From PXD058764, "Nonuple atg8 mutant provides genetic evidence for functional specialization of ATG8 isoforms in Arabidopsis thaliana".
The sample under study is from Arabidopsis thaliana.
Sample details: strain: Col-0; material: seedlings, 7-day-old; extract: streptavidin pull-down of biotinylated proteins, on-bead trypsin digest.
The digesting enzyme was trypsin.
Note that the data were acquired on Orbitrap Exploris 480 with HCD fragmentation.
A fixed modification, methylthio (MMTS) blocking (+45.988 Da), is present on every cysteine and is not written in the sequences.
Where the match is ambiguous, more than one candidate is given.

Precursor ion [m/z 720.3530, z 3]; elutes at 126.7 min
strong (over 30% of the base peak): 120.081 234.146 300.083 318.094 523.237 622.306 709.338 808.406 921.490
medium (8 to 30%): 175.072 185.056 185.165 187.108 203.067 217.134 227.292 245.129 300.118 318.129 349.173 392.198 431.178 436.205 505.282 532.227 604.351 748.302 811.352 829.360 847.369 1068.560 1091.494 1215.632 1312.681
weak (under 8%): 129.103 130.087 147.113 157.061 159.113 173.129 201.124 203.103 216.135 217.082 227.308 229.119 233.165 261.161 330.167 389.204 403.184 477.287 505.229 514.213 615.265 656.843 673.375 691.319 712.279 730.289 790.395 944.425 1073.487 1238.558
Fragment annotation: {"F immonium": 120.081, "y1-H2O+": 129.103, "y1-NH3+": 130.087, "y1+": 147.113, "int(VS-CO)": 159.113, "a2+": 175.072, "b2-H2O+": 185.056, "int(VS)": 187.108, "int(DL-CO)": 201.124, "b2+": 203.067, "int(TT)": 203.103, "y2-H2O+": 216.135, "int(TD)": 217.082, "int(PF-CO)": 217.134, "int(DL)": 229.119, "int(FL-CO)": 233.165, "y2+": 234.146, "int(PF)": 245.129, "int(FL)": 261.161, "b3-H2O+": 300.083, "int(TTD-H2O)": 300.118, "b3+": 318.094, "int(TTD)": 318.129, "int(DLT)": 330.167, "y3+": 349.173, "int(PFF)": 392.198, "a4+": 403.184, "b4+": 431.178, "y4+": 436.205, "y5-H2O+": 505.229, "int(PFFL)": 505.282, "b5-H2O+": 514.213, "y5+": 523.237, "b5+": 532.227, "int(PFFLV)": 604.351, "b6-H2O+": 615.265, "y6+": 622.306, "y12++": 656.843, "y7+": 709.338, "b7-H2O+": 730.289, "b7+": 748.302, "y8-H2O+": 790.395, "y8+": 808.406, "b8-H2O+": 829.360, "b8+": 847.369, "y9+": 921.490, "b9+": 944.425, "y10+": 1068.560, "b10-H2O+": 1073.487, "b10+": 1091.494, "y11+": 1215.632, "b11+": 1238.558, "y12+": 1312.681}
Call: DSDLTTDVPFFLVSVSSDSK (high)
Theoretical neutral mass: 2158.0318 Da; Precursor error: +2.5 ppm; Backbone bonds with an ion: 17 of 19; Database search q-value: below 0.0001